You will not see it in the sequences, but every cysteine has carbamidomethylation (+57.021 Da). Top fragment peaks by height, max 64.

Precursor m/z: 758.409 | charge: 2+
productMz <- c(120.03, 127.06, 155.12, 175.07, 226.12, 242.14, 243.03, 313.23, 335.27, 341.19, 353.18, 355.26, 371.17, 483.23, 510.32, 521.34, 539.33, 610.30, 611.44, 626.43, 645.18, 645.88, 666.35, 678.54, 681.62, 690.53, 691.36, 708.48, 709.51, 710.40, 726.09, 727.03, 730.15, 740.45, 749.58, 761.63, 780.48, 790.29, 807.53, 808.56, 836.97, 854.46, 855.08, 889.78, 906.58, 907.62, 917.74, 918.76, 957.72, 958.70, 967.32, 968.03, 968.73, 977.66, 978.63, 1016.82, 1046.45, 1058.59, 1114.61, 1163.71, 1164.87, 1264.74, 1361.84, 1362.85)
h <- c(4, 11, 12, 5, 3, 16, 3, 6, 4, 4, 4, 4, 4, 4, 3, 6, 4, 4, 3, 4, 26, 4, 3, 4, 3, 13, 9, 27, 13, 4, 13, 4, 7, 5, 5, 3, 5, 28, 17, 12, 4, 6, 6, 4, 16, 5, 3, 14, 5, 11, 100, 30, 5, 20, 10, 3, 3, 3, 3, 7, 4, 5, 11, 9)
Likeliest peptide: GPPTWAVVPTPTHR [0.99]
Mods: none; Molecular formula: C70H106N20O18; Theoretical neutral mass: 1514.7994 Da; Share of listed intensity explained: 38%; Backbone bonds with an ion: 11 of 13; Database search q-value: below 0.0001; Protein: Uncharacterized protein (TGME49_225690, S8G5U5); Protein's organism: Toxoplasma gondii; Measured neutral mass: 1514.803 Da; Stretches of unproven order: P11-H13
Matched peaks: y1 at 175.07, y4 at 510.32, y5 at 611.44, y6 at 708.48, y7 at 807.53, y8 at 906.58, y9 at 977.66, y10 at 1163.71, y11 at 1264.74, y12 at 1361.84, y13++ at 730.15, b2 at 155.12, b4 at 353.18, b5 at 539.33, b6 at 610.30, b8 at 808.56, y6-H2O at 690.53, b4-H2O at 335.27, b5-H2O at 521.34, a2 at 127.06, prec-H2O++ at 749.58, y8 13C at 907.62, y9 13C at 978.63, y10 13C at 1164.87, y12 13C at 1362.85

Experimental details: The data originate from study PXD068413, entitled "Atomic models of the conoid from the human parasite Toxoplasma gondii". The material is from Toxoplasma gondii. Cleaved with trypsin. The mass spectrometer used for acquisition was Orbitrap Eclipse. Fragments were measured at unit resolution, so match them within 0.5 m/z.